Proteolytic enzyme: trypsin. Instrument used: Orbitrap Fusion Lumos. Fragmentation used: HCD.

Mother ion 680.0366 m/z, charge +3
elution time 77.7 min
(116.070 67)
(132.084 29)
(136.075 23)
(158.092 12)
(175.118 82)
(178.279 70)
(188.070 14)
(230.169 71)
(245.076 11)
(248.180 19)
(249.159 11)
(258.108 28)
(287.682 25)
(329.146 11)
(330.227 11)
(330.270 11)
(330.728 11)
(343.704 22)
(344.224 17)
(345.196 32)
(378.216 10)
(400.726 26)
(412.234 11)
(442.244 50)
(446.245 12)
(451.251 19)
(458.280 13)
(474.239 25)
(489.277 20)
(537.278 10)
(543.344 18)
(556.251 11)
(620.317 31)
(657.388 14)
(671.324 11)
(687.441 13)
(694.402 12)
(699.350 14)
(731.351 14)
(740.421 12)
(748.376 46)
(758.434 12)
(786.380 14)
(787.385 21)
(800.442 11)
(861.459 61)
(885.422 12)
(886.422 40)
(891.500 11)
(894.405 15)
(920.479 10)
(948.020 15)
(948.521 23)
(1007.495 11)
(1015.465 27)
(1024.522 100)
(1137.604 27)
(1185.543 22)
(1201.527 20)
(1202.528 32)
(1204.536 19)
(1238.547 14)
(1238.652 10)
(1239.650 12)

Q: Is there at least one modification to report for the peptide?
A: Yes, list a TMT 6/10/11-plex tag on K4.

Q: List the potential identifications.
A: DNVK(tmt)NTLYLQMNSLR, probability 0.99

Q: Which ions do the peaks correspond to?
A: 136.075 immonium Y, 158.092 y1-17, 175.118 y1, 230.169 whole tag, 329.146 b3, 343.704 b4^2+, 400.726 b5^2+, 442.244 b6-18^2+, 451.251 b6^2+, 489.277 y4, 620.317 y5, 731.351 y6-17, 748.376 y6, 800.442 b5, 861.459 y7, 1007.495 y8-17, 1024.522 y8, 1137.604 y9, 1238.652 y10, 1239.650 y10 isotope

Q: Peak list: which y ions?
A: y1, y4, y5, y6, y7, y8, y9 and y10.

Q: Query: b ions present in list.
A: b3, b4, b5 and b6.